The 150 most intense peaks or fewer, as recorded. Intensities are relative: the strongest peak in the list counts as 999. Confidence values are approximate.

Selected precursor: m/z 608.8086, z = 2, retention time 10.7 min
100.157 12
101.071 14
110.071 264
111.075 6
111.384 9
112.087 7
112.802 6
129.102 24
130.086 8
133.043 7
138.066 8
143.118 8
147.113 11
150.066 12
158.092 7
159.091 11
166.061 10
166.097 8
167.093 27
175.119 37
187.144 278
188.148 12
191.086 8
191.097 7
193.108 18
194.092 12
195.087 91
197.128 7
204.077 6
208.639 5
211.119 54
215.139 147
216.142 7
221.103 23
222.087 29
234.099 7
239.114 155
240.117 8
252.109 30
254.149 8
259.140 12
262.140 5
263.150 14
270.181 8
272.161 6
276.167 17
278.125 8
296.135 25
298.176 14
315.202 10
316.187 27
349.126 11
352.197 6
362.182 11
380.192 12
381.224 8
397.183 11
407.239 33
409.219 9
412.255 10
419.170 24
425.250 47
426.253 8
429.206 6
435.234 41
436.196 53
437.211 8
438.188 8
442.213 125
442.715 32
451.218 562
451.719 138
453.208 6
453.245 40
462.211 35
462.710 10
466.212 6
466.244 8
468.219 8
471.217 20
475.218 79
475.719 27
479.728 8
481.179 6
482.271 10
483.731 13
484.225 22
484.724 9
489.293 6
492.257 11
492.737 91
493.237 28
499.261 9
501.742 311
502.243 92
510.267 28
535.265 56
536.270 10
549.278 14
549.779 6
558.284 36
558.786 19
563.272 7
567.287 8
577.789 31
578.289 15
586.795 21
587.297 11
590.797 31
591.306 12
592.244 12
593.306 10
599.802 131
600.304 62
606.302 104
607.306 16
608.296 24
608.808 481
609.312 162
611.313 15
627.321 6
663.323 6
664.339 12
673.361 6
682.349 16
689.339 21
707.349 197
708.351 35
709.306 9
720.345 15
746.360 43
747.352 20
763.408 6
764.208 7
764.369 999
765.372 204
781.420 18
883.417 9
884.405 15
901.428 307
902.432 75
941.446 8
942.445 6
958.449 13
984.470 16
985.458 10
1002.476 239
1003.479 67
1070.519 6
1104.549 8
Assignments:
y1	175.119
y2	276.167
y3	436.196
y4	535.265
y5	606.302
y6	707.349
y7	764.369
y8	901.428
y8++	451.218
y9	1002.476
y9++	501.742
y10++	558.284
b2	215.139
b3	316.187
b4	453.245
b5	510.267
b6	611.313
b7	682.349
b8	781.420
b9	941.446
y1-NH3	158.092
y2-NH3	259.140
y3-NH3	419.170
y6-H2O	689.339
y7-H2O	746.360
y8-H2O	883.417
y8-NH3	884.405
y8-H2O++	442.213
y9-H2O	984.470
y9-NH3	985.458
y9-H2O++	492.737
y10-H2O++	549.278
b2-H2O	197.128
b3-H2O	298.176
b4-H2O	435.234
b5-H2O	492.257
b6-H2O	593.306
b7-H2O	664.339
b8-H2O	763.408
a2	187.144
a4	425.250
a5	482.271
precursor-H2O++	599.802
precursor++	608.808
int HG-CO	167.093
int HG	195.087
int TH-CO	211.119
int TH-H2O	221.103
int TH	239.114
int TAV-H2O	254.149
int TAV	272.161
int THG-H2O	278.125
int THG	296.135
int LTH	352.197
int THGT	397.183
int LTHG	409.219
imm. H	110.071
imm. R-NH3	112.087
imm. C(cam)	133.043
imm. H isotope	111.075
a2 isotope	188.148
b2 isotope	216.142
int TH isotope	240.117
a4 isotope	426.253
y8-H2O++ isotope	442.715
y8++ isotope	451.719
y9-H2O++ isotope	493.237
y9++ isotope	502.243
y4 isotope	536.270
y10-H2O++ isotope	549.779
y10++ isotope	558.786
precursor-H2O++ isotope	600.304
y5 isotope	607.306
precursor++ isotope	609.312
y6 isotope	708.351
y7 isotope	765.372
y8 isotope	902.432
b9 isotope	942.445
y9 isotope	1003.479
Possible identities: {"TLTHGTAVC[Carbamidomethyl]TR": "firm, 99%"}
Molecular formula: C49H85N17O17S
Monoisotopic mass: 1215.6030 Da
Precursor error: -0.3 ppm
Share of listed intensity explained: 87%
Bonds covered: 10 of 10
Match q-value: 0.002
Protein's organism: Homo sapiens
Termini: one end was not made by the enzyme

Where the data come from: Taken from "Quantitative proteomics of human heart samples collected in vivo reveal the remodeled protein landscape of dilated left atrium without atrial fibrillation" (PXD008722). Source species: Homo sapiens. The digest was prepared with trypsin. Measured on Q Exactive (HCD).